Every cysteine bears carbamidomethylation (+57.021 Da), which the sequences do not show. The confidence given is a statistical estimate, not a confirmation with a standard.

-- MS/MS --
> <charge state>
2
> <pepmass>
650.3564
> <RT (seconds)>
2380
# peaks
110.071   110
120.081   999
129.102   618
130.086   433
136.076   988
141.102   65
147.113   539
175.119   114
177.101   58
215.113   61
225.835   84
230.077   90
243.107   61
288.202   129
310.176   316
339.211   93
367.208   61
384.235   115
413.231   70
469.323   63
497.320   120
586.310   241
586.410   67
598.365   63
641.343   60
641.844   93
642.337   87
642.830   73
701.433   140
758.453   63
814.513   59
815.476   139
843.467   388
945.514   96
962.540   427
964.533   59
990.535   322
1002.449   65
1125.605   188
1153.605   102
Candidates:
  RGGILTSTGFYK	99%
Elemental formula: C59H94N16O17; Precursor error: -0.0 ppm; Backbone bonds with an ion: 6 of 11; Protein's organism: Homo sapiens; Cleavage: one end was not made by the enzyme
Assignments:
imm. F: 120.081
y1-H2O+: 129.102
y1-NH3+: 130.086
imm. Y: 136.076
y1+: 147.113
y2+: 310.176
b4-NH3+: 367.208
b4+: 384.235
b9-H2O++: 413.231
a5+: 469.323
b5+: 497.320
b6+: 598.365
precursor-NH3++: 641.844
a9+: 815.476
b9+: 843.467
a10+: 962.540
b10+: 990.535
a11+: 1125.605
b11+: 1153.605

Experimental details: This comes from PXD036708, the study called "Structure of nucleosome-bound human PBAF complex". The analysed material came from Homo sapiens. The sample: strain: Expi293F; material: purified recombinant PBAF complex bound to acetylated nucleosome; treatment: DSS cross-linking with ADP-BeF3. Digest: trypsin. The instrument in this experiment was Q Exactive; ions were fragmented by HCD.